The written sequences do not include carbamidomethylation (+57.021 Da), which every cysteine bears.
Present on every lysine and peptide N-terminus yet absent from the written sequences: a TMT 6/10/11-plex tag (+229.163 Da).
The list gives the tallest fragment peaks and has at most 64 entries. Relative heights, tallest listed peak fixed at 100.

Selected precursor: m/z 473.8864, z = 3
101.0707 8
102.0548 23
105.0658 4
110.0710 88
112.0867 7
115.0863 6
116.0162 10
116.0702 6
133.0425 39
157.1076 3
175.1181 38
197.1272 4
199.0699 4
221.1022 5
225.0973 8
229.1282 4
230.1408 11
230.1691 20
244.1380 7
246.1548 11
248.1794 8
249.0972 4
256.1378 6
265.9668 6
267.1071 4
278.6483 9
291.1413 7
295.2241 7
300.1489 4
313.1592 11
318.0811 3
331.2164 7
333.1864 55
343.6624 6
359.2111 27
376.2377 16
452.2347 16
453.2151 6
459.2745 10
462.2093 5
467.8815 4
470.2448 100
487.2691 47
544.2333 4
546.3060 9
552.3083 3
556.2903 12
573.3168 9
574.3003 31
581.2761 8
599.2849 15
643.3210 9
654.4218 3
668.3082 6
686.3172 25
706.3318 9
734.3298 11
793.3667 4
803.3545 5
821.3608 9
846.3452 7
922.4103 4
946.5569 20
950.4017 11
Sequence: EQSCSEHSAR - 0.99
PTMs: only the fixed ones
Calculated monoisotopic mass: 1418.6411 Da
Explained intensity: 81%
Measured neutral mass: 1418.637 Da
Residues whose order the peaks leave open: none
Identified fragments: y4+ 470.2448, imm. H 110.0710, y3+ 333.1864, b2+ 487.2691, imm. C(cam) 133.0425, y1+ 175.1181, b3+ 574.3003, b1+ 359.2111, y6+ 686.3172, imm. E 102.0548, tag ion 230.1691, y4-H2O+ 452.2347, y5+ 599.2849, b3-H2O+ 556.2903, y2+ 246.1548, b6+ 950.4017, b4+ 734.3298, a2+ 459.2745, b5+ 821.3608, a3+ 546.3060, a4+ 706.3318, HS internal 225.0973, imm. Q 101.0707, y5-H2O+ 581.2761, a1+ 331.2164, y5-H2O++ 291.1413, imm. R-NH3 112.0867, y7+ 846.3452, y4-NH3+ 453.2151, y6-H2O+ 668.3082, y6++ 343.6624, b5-H2O+ 803.3545, precursor-H2O+++ 467.8815, a6+ 922.4103, a5+ 793.3667, y2-NH3+ 229.1282, b7++ 544.2333, EH internal 267.1071, EH-H2O internal 249.0972, y5++ 300.1489, y1-H2O+ 157.1076

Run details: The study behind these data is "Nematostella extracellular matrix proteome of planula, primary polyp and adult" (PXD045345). Derived from Nematostella vectensis. Sample conditions: material: decellularized mesoglea (extracellular matrix). Proteolysis: trypsin. The mass spectrometer used for acquisition was Q Exactive.